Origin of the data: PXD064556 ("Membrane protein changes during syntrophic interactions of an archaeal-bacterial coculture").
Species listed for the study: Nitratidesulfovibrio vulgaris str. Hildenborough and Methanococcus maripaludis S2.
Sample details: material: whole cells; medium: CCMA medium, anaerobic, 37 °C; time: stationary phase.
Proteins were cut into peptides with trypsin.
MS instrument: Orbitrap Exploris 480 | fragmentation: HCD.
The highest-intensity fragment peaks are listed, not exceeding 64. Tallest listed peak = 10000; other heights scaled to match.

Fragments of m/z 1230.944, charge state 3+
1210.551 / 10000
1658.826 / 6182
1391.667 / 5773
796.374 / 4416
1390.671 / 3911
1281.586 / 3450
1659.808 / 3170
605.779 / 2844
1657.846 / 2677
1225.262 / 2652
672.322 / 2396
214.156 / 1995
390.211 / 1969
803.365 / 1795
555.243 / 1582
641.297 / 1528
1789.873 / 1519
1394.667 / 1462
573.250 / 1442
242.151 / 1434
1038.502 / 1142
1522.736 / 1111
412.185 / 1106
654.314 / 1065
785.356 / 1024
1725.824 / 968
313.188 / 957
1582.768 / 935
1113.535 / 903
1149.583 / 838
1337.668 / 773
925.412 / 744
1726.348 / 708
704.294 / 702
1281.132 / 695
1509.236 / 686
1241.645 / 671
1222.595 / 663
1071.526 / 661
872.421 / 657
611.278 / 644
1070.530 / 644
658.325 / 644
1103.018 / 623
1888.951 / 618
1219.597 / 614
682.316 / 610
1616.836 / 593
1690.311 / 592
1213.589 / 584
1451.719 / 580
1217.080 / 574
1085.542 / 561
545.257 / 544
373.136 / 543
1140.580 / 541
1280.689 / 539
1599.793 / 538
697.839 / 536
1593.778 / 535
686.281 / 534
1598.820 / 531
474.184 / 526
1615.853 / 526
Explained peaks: 390.211 = y4+, 796.374 = y8+, 925.412 = y9+, 1210.551 = y12+, 605.779 = y12++, 1281.586 = y13+, 641.297 = y13++, 1394.667 = y14+, 697.839 = y14++, 1522.736 = y16+, 1593.778 = y17+, 1038.502 = y22++, 242.151 = b2+, 313.188 = b3+, 1615.853 = b14+, 658.325 = b6-NH3+, 872.421 = b8-NH3+, 1598.820 = b14-NH3+, 214.156 = a2+, 1225.262 = p-NH3+++, 412.185 = int(PQAD)
Sequence: QIASQFDVELKLDQPQADAAGALAPSTEPGHDGASR
Certainty: 0.90
Could also be: none in contention
PTMs: none; Elemental formula: C157H248N46O57; Explained intensity: 43%; Bonds covered: 11 of 35; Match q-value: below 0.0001; Organism: Nitratidesulfovibrio vulgaris; Measured neutral mass: 3689.810 Da
Probably mixed in: AGEDTVVMPAVPASAEGTGFTEAPR (2+, m/z 1230.60): 373.136 = b4+, 474.184 = b5+, 573.250 = b6+, 672.322 = b7+, 803.365 = b8+, 1070.530 = b11+, 1390.671 = y14+